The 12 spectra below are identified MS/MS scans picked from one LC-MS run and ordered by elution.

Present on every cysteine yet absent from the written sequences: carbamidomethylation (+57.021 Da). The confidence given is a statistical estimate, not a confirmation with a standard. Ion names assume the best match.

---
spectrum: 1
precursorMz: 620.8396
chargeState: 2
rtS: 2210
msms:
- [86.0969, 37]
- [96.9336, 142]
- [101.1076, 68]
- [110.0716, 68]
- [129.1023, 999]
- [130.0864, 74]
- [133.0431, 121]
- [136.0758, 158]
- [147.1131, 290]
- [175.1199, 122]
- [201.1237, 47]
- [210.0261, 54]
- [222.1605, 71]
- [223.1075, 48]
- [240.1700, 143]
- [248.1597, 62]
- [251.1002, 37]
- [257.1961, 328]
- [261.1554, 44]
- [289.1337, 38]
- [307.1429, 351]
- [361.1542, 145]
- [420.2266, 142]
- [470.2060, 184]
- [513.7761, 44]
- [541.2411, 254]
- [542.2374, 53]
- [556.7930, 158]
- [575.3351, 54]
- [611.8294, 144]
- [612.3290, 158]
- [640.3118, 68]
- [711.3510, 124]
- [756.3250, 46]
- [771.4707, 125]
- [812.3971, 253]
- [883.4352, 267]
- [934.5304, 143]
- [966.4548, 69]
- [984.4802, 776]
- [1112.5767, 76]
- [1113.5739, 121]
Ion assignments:
m/z 101.11: a1
m/z 129.10: y1-H2O
m/z 130.09: y1-NH3
m/z 133.04: imm C(cam)
m/z 136.08: imm Y
m/z 147.11: y1
m/z 240.17: b2-NH3
m/z 257.20: b2
m/z 289.13: y2-H2O
m/z 307.14: y2
m/z 470.21: y3
m/z 541.24: y4
m/z 556.79: y10 2+
m/z 611.83: precursor-H2O 2+
m/z 612.33: precursor-NH3 2+
m/z 640.31: y5
m/z 711.35: y6
m/z 771.47: b8
m/z 812.40: y7
m/z 883.44: y8
m/z 934.53: b9
m/z 984.48: y9
m/z 1112.58: y10
First choice: KKTATAVAYCK (near certain)
Mods: only the fixed ones
Calculated mass: 1239.6645 Da
Cleavages seen: 10 of 10
Neutral mass: 1239.665 Da

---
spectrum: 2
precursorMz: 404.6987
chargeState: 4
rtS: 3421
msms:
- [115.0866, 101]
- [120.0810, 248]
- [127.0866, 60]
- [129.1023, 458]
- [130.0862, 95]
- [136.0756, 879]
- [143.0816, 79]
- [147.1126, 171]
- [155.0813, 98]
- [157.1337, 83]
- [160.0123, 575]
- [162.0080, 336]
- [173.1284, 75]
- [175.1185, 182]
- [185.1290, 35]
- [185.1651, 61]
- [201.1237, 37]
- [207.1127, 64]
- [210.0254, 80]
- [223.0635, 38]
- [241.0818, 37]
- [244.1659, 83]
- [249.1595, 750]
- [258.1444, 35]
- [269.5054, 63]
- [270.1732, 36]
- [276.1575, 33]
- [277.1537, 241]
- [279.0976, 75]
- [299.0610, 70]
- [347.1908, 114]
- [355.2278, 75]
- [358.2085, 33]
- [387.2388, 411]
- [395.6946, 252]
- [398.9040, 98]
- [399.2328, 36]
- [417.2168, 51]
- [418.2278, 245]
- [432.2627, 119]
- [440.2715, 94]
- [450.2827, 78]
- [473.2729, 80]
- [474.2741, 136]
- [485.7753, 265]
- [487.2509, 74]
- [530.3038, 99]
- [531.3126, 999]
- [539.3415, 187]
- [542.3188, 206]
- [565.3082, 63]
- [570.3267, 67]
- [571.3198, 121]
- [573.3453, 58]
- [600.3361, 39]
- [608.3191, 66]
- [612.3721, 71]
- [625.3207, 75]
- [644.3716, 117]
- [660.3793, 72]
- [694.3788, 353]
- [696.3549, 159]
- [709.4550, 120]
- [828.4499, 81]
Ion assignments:
m/z 129.10: y1-H2O
m/z 130.09: y1-NH3
m/z 136.08: imm Y
m/z 147.11: y1
m/z 241.08: b2-H2O
m/z 269.51: y7 3+
m/z 270.17: y4 2+
m/z 355.23: y6 2+
m/z 432.26: y8 2+
m/z 440.27: y3
m/z 539.34: y4
m/z 709.46: y6
First choice: EEYDESGPGIVHRK (very likely)
Mods: none
Calculated mass: 1614.7638 Da
Cleavages seen: 6 of 13
Neutral mass: 1614.766 Da

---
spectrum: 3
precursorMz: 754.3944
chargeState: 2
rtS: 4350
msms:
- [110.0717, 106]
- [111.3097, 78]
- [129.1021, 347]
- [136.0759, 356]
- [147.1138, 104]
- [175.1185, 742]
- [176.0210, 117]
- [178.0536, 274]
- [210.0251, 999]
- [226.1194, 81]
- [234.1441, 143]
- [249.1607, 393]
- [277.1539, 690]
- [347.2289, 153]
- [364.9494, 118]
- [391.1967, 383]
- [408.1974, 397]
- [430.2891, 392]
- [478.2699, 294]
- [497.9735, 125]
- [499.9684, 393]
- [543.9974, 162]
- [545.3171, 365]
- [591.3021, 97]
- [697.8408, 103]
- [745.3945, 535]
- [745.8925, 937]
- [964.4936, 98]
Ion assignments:
m/z 136.08: imm Y
m/z 175.12: y1
m/z 249.16: a2
m/z 277.15: b2
m/z 391.20: b3
m/z 430.29: y3
m/z 545.32: y4
m/z 745.39: precursor-H2O 2+
m/z 745.89: precursor-H2O 2+ iso1
First choice: LYNLSKEDDVRR (near certain)
Mods: none
Calculated mass: 1506.7791 Da
Cleavages seen: 5 of 11
Neutral mass: 1506.774 Da

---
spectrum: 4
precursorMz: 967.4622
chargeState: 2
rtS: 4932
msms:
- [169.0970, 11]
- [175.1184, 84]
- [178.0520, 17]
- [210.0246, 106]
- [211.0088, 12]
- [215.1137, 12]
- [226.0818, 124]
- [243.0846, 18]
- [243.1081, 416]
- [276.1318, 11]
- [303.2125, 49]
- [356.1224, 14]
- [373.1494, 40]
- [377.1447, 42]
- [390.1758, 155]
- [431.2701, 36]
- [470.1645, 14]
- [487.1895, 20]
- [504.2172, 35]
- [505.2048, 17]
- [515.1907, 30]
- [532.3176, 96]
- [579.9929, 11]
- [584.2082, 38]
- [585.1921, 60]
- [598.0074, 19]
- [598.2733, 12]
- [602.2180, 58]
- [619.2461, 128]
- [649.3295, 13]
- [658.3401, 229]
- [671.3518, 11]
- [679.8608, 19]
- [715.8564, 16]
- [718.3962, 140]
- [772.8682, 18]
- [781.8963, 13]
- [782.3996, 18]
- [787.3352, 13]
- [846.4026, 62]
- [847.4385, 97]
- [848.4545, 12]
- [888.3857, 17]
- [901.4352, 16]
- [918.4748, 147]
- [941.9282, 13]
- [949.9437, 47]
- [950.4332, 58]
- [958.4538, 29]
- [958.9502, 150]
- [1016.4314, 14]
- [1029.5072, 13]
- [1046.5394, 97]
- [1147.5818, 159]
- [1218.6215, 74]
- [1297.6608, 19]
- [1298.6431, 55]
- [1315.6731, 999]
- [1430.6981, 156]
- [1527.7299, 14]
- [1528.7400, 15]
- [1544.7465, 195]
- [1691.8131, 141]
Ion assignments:
m/z 169.10: PA internal
m/z 175.12: y1
m/z 215.11: a2
m/z 226.08: b2-NH3
m/z 243.11: b2
m/z 276.13: QF internal
m/z 303.21: y2
m/z 373.15: b3-NH3
m/z 377.14: FND internal
m/z 390.18: b3
m/z 431.27: y3
m/z 487.19: b4-NH3
m/z 504.22: b4
m/z 505.20: QFND internal
m/z 532.32: y4
m/z 602.22: b5-NH3
m/z 619.25: b5
m/z 649.33: y11-H2O 2+
m/z 658.34: y11 2+
m/z 715.86: y12 2+
m/z 718.40: y5
m/z 772.87: y13 2+
m/z 787.34: b7
m/z 846.40: y14 2+
m/z 847.44: y6
m/z 888.39: b8
m/z 918.47: y7
m/z 958.45: precursor-H2O 2+
m/z 958.95: precursor-NH3 2+
m/z 1016.43: b9
m/z 1029.51: y8-NH3
m/z 1046.54: y8
m/z 1147.58: y9
m/z 1218.62: y10
m/z 1297.66: y11-H2O
m/z 1298.64: y11-NH3
m/z 1315.67: y11
m/z 1430.70: y12
m/z 1527.73: y13-NH3
m/z 1528.74: y13-NH3 iso1
m/z 1544.75: y13
m/z 1691.81: y14
First choice: NQFNDPATQAEWTQKR (near certain)
Mods: none
Calculated mass: 1932.9078 Da
Cleavages seen: 14 of 15
Neutral mass: 1932.910 Da

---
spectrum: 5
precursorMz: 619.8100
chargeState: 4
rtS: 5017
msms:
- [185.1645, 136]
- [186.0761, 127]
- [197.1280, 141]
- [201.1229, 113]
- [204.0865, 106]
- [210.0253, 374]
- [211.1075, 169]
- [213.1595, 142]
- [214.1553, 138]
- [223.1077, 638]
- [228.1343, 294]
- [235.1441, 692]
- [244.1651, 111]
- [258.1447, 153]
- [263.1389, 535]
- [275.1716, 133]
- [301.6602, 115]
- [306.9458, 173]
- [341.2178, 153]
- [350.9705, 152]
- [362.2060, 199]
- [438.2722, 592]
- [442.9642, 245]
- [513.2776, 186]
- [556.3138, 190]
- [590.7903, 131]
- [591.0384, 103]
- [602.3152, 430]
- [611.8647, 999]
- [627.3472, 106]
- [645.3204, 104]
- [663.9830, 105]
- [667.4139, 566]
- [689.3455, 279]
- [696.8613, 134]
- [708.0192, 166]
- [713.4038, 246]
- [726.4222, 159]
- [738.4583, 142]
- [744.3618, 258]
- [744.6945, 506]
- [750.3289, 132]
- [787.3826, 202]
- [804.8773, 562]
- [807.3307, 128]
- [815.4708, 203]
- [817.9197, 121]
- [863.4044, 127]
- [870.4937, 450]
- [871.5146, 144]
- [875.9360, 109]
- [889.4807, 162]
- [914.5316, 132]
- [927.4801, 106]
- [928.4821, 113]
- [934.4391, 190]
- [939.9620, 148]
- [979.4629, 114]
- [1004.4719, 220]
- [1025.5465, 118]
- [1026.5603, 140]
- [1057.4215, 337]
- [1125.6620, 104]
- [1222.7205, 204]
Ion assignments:
m/z 211.11: b2-NH3
m/z 228.13: b2
m/z 258.14: y2-NH3
m/z 275.17: y2
m/z 696.86: y12 2+
m/z 817.92: y14 2+
m/z 939.96: y16 2+
m/z 1004.47: y17 2+
First choice: VQQIEEDLEKSEERSTTAQQK (very likely)
Mods: none
Calculated mass: 2475.2089 Da
Cleavages seen: 6 of 20
Neutral mass: 2475.211 Da

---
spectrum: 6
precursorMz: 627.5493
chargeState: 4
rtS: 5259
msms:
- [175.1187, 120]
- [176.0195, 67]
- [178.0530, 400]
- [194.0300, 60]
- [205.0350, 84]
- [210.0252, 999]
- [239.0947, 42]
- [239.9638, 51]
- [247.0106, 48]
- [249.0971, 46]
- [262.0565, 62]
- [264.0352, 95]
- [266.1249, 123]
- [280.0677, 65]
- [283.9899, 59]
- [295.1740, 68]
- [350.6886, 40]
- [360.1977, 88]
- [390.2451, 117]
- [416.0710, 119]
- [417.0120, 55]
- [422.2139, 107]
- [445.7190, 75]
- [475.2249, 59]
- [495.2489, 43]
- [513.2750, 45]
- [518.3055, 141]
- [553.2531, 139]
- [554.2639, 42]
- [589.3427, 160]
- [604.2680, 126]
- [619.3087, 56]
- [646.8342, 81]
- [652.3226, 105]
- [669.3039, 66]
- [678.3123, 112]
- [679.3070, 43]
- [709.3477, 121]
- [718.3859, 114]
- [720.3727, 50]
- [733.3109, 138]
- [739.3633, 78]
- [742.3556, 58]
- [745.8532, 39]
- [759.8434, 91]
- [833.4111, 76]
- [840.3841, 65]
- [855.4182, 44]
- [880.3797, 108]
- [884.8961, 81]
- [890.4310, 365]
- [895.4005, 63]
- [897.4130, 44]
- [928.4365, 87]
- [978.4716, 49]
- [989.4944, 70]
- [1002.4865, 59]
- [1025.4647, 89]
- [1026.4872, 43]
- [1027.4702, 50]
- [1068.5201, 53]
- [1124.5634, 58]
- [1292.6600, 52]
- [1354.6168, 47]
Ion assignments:
m/z 175.12: y1
m/z 249.10: b2-NH3
m/z 266.12: b2
m/z 295.17: y5 2+
m/z 350.69: y6-H2O 2+
m/z 390.25: y3
m/z 422.21: b4
m/z 445.72: y8 2+
m/z 495.25: y9 2+
m/z 518.31: y4
m/z 553.25: b5
m/z 589.34: y5
m/z 652.32: b6
m/z 669.30: b13-H2O 2+
m/z 678.31: b13 2+
m/z 709.35: b7
m/z 718.39: y6
m/z 759.84: b14 2+
m/z 833.41: y7
m/z 840.38: b8
m/z 880.38: b9-NH3
m/z 890.43: y8
m/z 895.40: b17 2+
m/z 897.41: b9
m/z 928.44: y17 2+
m/z 989.49: y9
m/z 1025.46: b10
m/z 1354.62: y12
First choice: HQGVMVGMGQKDSYVGDEAQSKR (near certain)
Mods: none
Calculated mass: 2506.1693 Da
Cleavages seen: 18 of 22
Neutral mass: 2506.168 Da

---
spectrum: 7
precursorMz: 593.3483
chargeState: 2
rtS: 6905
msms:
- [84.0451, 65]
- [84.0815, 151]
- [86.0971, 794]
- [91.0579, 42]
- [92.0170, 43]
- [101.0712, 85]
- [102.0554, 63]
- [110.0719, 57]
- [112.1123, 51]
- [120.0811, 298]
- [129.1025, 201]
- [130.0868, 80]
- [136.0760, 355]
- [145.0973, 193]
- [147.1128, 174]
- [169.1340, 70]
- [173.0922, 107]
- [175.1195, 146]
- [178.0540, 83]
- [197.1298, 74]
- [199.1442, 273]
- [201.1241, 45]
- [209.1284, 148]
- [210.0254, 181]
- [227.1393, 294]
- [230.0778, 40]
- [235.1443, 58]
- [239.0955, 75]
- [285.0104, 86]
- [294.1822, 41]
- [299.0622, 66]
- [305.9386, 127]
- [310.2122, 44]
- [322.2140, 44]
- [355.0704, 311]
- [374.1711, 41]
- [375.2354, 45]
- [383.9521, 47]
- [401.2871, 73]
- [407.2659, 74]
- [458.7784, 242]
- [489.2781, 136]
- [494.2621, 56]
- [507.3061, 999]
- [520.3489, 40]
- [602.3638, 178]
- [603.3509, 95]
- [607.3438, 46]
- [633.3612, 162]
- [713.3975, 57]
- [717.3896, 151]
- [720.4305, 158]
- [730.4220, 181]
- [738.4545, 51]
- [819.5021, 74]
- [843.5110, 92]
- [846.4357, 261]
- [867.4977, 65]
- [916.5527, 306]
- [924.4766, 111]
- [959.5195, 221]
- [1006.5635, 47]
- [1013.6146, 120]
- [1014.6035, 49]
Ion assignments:
m/z 84.05: imm E-H2O
m/z 84.08: imm K-NH3
m/z 86.10: imm L/I
m/z 102.06: imm E
m/z 120.08: imm F
m/z 129.10: y1-H2O
m/z 130.09: y1-NH3
m/z 145.10: a2
m/z 147.11: y1
m/z 173.09: b2
m/z 294.18: PPV internal
m/z 310.21: PVL internal
m/z 407.27: PPVL internal
m/z 458.78: y8 2+
m/z 494.26: y4
m/z 507.31: y9 2+
m/z 520.35: PPVLI internal
m/z 607.34: y5
m/z 720.43: y6
m/z 819.50: y7
m/z 916.55: y8
m/z 1013.61: y9
First choice: TAPPVLIFAEK (near certain)
Mods: none
Calculated mass: 1184.6805 Da
Cleavages seen: 7 of 10
Neutral mass: 1184.682 Da

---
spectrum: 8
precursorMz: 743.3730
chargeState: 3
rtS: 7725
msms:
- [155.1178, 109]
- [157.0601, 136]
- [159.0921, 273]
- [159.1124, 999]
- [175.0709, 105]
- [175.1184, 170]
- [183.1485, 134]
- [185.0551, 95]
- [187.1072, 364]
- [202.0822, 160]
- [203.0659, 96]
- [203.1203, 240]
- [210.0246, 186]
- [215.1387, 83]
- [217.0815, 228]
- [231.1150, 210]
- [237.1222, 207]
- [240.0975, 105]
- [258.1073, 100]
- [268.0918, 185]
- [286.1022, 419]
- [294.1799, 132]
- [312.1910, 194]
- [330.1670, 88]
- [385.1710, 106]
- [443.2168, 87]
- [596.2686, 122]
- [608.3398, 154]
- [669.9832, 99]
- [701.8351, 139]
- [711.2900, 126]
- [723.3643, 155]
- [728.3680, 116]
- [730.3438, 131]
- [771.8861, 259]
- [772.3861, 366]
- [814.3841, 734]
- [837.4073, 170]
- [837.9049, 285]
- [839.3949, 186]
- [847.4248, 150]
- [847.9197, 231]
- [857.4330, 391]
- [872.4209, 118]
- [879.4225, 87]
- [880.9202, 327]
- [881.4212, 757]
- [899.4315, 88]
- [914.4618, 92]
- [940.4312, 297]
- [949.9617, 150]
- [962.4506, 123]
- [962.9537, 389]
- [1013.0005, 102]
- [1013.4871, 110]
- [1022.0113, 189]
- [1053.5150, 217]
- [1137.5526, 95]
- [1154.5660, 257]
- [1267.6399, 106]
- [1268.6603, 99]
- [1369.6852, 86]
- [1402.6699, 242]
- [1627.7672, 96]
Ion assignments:
m/z 159.09: imm W
m/z 175.12: y1
m/z 203.12: a2
m/z 231.12: b2
m/z 443.22: y3
m/z 730.34: y12 2+
m/z 814.38: y14 2+
m/z 899.43: y16 2+
m/z 914.46: y7
m/z 949.96: y17 2+
m/z 1627.77: y14
First choice: VMVTGLPASGSWQDLKDHMR (very likely)
Mods: none
Calculated mass: 2227.0878 Da
Cleavages seen: 8 of 19
Neutral mass: 2227.097 Da

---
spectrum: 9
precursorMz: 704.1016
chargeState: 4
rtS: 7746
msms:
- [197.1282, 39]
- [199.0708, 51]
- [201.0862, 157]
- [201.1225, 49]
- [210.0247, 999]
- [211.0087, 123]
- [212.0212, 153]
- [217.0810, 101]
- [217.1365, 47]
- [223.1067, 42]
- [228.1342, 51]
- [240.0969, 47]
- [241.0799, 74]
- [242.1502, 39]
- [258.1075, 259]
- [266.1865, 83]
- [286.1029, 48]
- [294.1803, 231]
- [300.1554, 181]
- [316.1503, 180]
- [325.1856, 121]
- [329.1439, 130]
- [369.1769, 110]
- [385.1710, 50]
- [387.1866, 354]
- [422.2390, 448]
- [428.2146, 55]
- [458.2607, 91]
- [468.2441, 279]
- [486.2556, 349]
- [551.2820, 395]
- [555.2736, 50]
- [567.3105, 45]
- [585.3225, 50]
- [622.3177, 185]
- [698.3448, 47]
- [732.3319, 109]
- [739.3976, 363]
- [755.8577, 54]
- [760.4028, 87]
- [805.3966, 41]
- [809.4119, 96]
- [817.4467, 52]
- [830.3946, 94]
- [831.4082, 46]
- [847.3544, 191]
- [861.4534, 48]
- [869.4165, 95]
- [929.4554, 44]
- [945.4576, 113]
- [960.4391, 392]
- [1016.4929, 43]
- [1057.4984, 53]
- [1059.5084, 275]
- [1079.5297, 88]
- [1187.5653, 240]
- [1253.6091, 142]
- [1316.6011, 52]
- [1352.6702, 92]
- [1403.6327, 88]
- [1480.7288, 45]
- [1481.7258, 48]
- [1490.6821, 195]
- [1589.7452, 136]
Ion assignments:
m/z 228.13: GAV internal
m/z 240.10: EGA-H2O internal
m/z 258.11: EGA internal
m/z 294.18: PPV internal
m/z 300.16: y3-H2O
m/z 316.15: b3
m/z 325.19: PVQ internal
m/z 329.14: QEA internal
m/z 369.18: b4-H2O
m/z 387.19: b4
m/z 422.24: PPVQ internal
m/z 428.21: y4-H2O
m/z 458.26: a5
m/z 468.24: b5-H2O
m/z 486.26: b5
m/z 551.28: PPVQE internal
m/z 567.31: b6-H2O
m/z 585.32: b6
m/z 622.32: PPVQEA internal
m/z 739.40: y7
m/z 945.46: b10
m/z 1016.49: b11
First choice: SVEAVVSSEGAVIDRPEGYEPPVQEAV (very likely)
Mods: none
Calculated mass: 2812.3767 Da
Cleavages seen: 7 of 26
Neutral mass: 2812.377 Da

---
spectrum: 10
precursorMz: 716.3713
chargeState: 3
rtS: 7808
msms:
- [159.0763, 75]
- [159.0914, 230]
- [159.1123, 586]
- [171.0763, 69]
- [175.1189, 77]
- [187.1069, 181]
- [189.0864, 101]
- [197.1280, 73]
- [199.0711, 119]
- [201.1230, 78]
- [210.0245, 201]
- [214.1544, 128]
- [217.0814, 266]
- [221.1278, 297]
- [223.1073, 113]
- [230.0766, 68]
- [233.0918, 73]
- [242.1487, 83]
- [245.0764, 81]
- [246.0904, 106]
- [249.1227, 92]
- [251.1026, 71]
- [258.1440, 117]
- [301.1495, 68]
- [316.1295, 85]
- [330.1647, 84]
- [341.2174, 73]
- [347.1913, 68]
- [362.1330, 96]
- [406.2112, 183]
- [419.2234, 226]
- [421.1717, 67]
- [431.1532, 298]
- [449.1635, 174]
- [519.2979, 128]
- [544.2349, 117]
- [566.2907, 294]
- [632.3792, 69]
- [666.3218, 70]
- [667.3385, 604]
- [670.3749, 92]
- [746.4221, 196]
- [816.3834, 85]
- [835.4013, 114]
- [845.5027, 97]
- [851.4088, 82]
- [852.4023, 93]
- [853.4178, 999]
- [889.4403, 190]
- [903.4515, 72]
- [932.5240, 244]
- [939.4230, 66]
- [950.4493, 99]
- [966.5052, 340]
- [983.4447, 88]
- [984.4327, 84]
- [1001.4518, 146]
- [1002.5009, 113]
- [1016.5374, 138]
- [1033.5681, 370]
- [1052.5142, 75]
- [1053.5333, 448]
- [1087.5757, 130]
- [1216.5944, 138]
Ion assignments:
m/z 214.15: a2
m/z 242.15: b2
m/z 258.14: y2-NH3
m/z 301.15: SVN internal
m/z 330.16: DLT internal
m/z 341.22: b3
m/z 406.21: y3
m/z 519.30: y4
m/z 632.38: y5
m/z 746.42: y6
m/z 932.52: y8
m/z 983.44: b10-H2O
m/z 984.43: b10-NH3
m/z 1001.45: b10
m/z 1016.54: y9-NH3
m/z 1033.57: y9
First choice: QIVSGDTANDLTSVNILMQK (near certain)
Mods: none
Calculated mass: 2146.0940 Da
Cleavages seen: 9 of 19
Neutral mass: 2146.092 Da

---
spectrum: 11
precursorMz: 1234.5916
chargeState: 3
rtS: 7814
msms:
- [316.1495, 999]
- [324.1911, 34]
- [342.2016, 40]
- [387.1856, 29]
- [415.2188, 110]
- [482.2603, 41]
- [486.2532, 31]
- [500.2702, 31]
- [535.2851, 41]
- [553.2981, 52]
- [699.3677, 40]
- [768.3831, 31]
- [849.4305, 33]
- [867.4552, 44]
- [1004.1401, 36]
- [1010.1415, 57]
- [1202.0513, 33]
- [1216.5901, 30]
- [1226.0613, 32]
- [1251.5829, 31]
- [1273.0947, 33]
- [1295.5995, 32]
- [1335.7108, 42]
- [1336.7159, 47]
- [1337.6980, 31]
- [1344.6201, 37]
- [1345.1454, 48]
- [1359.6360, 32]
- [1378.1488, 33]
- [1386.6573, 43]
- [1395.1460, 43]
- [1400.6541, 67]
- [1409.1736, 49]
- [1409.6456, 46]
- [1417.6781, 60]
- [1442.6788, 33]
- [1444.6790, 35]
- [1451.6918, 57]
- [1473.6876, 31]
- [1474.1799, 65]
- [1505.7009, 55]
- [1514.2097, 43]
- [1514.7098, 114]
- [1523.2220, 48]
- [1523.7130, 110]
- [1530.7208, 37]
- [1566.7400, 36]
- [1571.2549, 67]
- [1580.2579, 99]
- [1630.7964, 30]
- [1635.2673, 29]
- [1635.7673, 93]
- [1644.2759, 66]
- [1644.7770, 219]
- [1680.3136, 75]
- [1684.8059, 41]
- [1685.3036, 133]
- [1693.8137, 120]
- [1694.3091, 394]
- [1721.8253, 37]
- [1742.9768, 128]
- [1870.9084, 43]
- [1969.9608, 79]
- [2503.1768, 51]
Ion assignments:
m/z 316.15: y3
m/z 324.19: b3-H2O
m/z 342.20: b3
m/z 387.19: EGSI internal
m/z 415.22: y4
m/z 482.26: b5-H2O
m/z 500.27: b5
m/z 553.30: b6-H2O
m/z 699.37: b7
m/z 768.38: b8-H2O
m/z 867.46: b9-H2O
m/z 1273.09: b24 2+
m/z 1378.15: b26-NH3 2+
m/z 1386.66: b26 2+
m/z 1400.65: b14-NH3
m/z 1417.68: b14
m/z 1442.68: b27-NH3 2+
m/z 1514.21: b29-H2O 2+
m/z 1514.71: y14
m/z 1523.22: b29 2+
m/z 1523.71: b29 2+ iso1
m/z 1571.25: b30-NH3 2+
m/z 1635.27: b31-H2O 2+
m/z 1635.77: b31-NH3 2+
m/z 1644.28: b31 2+
m/z 1644.78: b31 2+ iso1
m/z 1684.81: b32-H2O 2+
m/z 1685.30: b32-NH3 2+
m/z 1693.81: b32 2+
m/z 1694.31: b32 2+ iso1
m/z 1721.83: b17-H2O
First choice: EVLGTAQSVGCTVDGKHPHDVIDELNEGSIEVPAE (very likely)
Mods: only the fixed ones
Calculated mass: 3700.7526 Da
Cleavages seen: 10 of 34
Neutral mass: 3700.753 Da

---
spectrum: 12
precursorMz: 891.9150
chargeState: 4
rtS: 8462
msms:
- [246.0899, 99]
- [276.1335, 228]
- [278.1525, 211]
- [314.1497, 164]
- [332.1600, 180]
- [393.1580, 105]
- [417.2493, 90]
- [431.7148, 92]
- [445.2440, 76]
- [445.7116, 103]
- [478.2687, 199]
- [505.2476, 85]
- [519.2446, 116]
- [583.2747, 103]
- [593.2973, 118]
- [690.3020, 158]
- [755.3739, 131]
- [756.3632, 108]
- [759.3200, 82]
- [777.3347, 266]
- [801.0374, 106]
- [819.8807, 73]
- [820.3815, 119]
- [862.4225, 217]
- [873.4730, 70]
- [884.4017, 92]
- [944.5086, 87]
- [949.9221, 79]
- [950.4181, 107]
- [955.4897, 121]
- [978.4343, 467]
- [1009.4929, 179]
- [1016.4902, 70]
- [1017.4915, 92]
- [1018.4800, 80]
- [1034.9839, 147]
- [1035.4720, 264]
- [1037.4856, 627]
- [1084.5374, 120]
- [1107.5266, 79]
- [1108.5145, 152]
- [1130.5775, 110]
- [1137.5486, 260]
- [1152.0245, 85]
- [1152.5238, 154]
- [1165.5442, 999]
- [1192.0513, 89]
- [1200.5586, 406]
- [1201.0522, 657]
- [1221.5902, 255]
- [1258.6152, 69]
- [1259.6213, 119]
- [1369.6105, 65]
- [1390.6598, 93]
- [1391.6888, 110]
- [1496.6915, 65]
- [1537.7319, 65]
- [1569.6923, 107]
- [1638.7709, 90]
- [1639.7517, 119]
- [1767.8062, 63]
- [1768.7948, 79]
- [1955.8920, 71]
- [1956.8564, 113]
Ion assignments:
m/z 276.13: FQ internal
m/z 278.15: y2
m/z 314.15: PSF-H2O internal
m/z 332.16: PSF internal
m/z 445.24: PSFL internal
m/z 445.71: b7 2+
m/z 478.27: y4
m/z 519.24: b8 2+
m/z 583.27: b9 2+
m/z 690.30: b5
m/z 755.37: y6
m/z 759.32: b6-H2O
m/z 777.33: b6
m/z 819.88: y14 2+
m/z 820.38: y14 2+ iso1
m/z 884.40: y15 2+
m/z 949.92: y16 2+
m/z 950.42: y16 2+ iso1
m/z 955.49: y8
m/z 978.43: y17 2+
m/z 1009.49: a8
m/z 1034.98: y18 2+
m/z 1037.49: b8
m/z 1084.54: y9
m/z 1108.51: y19 2+
m/z 1137.55: a9
m/z 1152.02: y20 2+
m/z 1152.52: y20 2+ iso1
m/z 1165.54: b9
m/z 1192.05: y21-NH3 2+
m/z 1200.56: y21 2+
m/z 1201.05: y21 2+ iso1
m/z 1221.59: y10
m/z 1391.69: y12
m/z 1496.69: b12
m/z 1638.77: y14
m/z 1767.81: y15
m/z 1768.79: y15 iso1
First choice: FRCPESLFQPSFLGMESCGIHETVYNSIMK (near certain)
Mods: only the fixed ones
Calculated mass: 3563.6346 Da
Cleavages seen: 19 of 29
Neutral mass: 3563.631 Da

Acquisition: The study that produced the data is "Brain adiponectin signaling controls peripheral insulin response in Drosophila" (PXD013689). Species: Drosophila melanogaster. Sample conditions: material: whole larvae lysate; extract: anti-Myc immunoprecipitation. Protein digestion was performed with trypsin. Instrument of acquisition: Q Exactive.